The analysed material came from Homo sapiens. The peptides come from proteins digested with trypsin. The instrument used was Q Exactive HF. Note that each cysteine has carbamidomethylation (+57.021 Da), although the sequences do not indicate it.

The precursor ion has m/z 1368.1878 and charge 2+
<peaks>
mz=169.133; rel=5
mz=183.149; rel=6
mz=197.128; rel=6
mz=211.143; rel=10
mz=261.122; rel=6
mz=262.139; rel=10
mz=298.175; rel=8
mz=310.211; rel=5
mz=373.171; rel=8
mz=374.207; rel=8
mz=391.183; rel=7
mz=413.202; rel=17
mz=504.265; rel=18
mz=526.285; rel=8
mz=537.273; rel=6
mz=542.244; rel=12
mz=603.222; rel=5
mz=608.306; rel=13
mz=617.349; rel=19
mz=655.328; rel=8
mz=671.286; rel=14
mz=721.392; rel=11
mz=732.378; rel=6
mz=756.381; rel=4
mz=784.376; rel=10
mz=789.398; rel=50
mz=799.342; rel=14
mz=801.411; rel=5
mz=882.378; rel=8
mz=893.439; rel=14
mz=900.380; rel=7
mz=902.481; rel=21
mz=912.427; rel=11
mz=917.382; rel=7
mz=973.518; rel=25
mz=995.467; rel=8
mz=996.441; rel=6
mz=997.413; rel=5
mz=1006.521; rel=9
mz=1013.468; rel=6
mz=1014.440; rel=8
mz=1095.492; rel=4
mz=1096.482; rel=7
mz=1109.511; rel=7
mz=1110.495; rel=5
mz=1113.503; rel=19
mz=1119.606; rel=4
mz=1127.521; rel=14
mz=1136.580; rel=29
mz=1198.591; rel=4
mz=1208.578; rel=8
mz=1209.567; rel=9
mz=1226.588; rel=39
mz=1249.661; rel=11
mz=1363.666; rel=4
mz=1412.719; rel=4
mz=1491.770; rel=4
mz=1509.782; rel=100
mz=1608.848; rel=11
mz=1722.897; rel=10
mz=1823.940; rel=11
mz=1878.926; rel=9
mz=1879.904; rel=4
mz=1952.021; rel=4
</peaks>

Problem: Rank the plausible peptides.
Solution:
1. IPVTDEEQTNVPYIYAIGDILEDK | high, 99%

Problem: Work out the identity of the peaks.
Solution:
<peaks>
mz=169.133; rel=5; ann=internal-PV-CO
mz=183.149; rel=6; ann=a2
mz=197.128; rel=6; ann=internal-PV
mz=211.143; rel=10; ann=b2
mz=261.122; rel=6; ann=internal-PY
mz=262.139; rel=10; ann=y2
mz=298.175; rel=8; ann=internal-PVT
mz=310.211; rel=5; ann=b3
mz=373.171; rel=8; ann=y3-H2O
mz=374.207; rel=8; ann=internal-PYI
mz=391.183; rel=7; ann=y3
mz=413.202; rel=17; ann=internal-PVTD
mz=504.265; rel=18; ann=y4
mz=526.285; rel=8; ann=b5
mz=537.273; rel=6; ann=internal-PYIY
mz=542.244; rel=12; ann=internal-PVTDE
mz=603.222; rel=5; ann=?
mz=608.306; rel=13; ann=internal-PYIYA
mz=617.349; rel=19; ann=y5
mz=655.328; rel=8; ann=b6
mz=671.286; rel=14; ann=internal-PVTDEE
mz=721.392; rel=11; ann=internal-PYIYAI
mz=732.378; rel=6; ann=y6
mz=756.381; rel=4; ann=a7
mz=784.376; rel=10; ann=b7
mz=789.398; rel=50; ann=y7
mz=799.342; rel=14; ann=?
mz=801.411; rel=5; ann=?
mz=882.378; rel=8; ann=?
mz=893.439; rel=14; ann=?
mz=900.380; rel=7; ann=?
mz=902.481; rel=21; ann=y8
mz=912.427; rel=11; ann=b8
mz=917.382; rel=7; ann=?
mz=973.518; rel=25; ann=y9
mz=995.467; rel=8; ann=b9-H2O
mz=996.441; rel=6; ann=b9-NH3
mz=997.413; rel=5; ann=?
mz=1006.521; rel=9; ann=?
mz=1013.468; rel=6; ann=b9
mz=1014.440; rel=8; ann=?
mz=1095.492; rel=4; ann=?
mz=1096.482; rel=7; ann=?
mz=1109.511; rel=7; ann=b10-H2O
mz=1110.495; rel=5; ann=b10-NH3
mz=1113.503; rel=19; ann=?
mz=1119.606; rel=4; ann=?
mz=1127.521; rel=14; ann=b10
mz=1136.580; rel=29; ann=y10
mz=1198.591; rel=4; ann=a11
mz=1208.578; rel=8; ann=b11-H2O
mz=1209.567; rel=9; ann=b11-NH3
mz=1226.588; rel=39; ann=b11
mz=1249.661; rel=11; ann=y11
mz=1363.666; rel=4; ann=?
mz=1412.719; rel=4; ann=y12
mz=1491.770; rel=4; ann=y13-H2O
mz=1509.782; rel=100; ann=y13
mz=1608.848; rel=11; ann=y14
mz=1722.897; rel=10; ann=y15
mz=1823.940; rel=11; ann=y16
mz=1878.926; rel=9; ann=?
mz=1879.904; rel=4; ann=?
mz=1952.021; rel=4; ann=?
</peaks>

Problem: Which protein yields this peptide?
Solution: Thioredoxin reductase 1, cytoplasmic (TXNRD1, Q16881), residues 466 to 489.

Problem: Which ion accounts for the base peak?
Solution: At m/z 1509.782 the ion is y13, which denotes the last 13 residues (PYIYAIGDILEDK), charge 1+.

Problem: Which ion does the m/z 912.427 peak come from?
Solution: Assignment for m/z 912.427: b8, i.e. the first 8 residues (IPVTDEEQ), charge 1+.

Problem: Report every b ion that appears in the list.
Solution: b2, b3, b5, b6, b7, b8, b9, b10 and b11.